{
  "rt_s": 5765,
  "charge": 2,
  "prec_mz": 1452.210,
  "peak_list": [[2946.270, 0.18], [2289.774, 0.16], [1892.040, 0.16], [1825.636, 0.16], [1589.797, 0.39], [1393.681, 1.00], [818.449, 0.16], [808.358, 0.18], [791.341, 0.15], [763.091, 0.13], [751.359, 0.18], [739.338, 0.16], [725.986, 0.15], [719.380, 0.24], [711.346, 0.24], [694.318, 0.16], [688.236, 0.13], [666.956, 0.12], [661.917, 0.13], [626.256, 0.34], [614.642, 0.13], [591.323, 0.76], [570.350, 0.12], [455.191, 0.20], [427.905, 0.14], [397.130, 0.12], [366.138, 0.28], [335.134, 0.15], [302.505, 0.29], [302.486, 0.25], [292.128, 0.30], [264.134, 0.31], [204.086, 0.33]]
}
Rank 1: (+57.02)-AYYNGISLFNNPVPYWEVQPATFR
Chance of being right: 0.40
Alternative assignments: something else - 0.60
Ions assigned: 1393.68 is y11, 591.32 is y5, 1589.80 is y13, 626.26 is b5, 264.13 is a2, 292.13 is b2, 711.35 is a6, 719.38 is y6, 455.19 is b3, 808.36 is b7-18, 818.45 is y7, 739.34 is b6, 335.13 is internal-YNG

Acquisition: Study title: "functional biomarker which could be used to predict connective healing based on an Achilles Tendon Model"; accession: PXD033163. The sample was obtained from Homo sapiens. Proteolysis was carried out with trypsin. The fragmentation method was HCD.